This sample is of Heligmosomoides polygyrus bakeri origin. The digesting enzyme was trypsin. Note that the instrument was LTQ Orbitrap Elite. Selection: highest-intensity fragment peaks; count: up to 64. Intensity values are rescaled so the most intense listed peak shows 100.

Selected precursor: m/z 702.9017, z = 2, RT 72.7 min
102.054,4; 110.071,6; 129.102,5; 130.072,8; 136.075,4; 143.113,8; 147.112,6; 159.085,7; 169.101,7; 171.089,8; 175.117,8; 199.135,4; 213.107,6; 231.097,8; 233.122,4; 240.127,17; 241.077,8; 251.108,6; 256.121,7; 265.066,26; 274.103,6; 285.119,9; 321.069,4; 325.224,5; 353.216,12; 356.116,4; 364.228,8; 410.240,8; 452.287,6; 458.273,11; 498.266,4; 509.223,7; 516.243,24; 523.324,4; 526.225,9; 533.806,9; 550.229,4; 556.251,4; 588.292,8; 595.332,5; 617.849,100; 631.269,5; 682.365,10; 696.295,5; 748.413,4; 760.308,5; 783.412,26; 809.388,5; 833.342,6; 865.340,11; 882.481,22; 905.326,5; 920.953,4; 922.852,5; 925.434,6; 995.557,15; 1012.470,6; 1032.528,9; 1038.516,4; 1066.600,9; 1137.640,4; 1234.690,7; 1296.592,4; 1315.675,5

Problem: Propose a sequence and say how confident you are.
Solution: GIPAALVTSHPSVR - 99%

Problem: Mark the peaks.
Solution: imm(H) (110.07), y1 (175.12), int IPAA (353.22), b5 (410.24), int PAALV (452.29), y4 (458.27), b6 (523.32), y10++ (533.81), y5 (595.33), y12++ (617.85), y6 (682.37), y7 (783.41), y8 (882.48), y9 (995.56), y10 (1066.60), y11 (1137.64), y12 (1234.69)

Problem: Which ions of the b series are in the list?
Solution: b5 and b6.

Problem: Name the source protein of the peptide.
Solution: D-lactate dehydratase (HPBE_LOCUS6647, A0A183FID5), residues 114 to 127.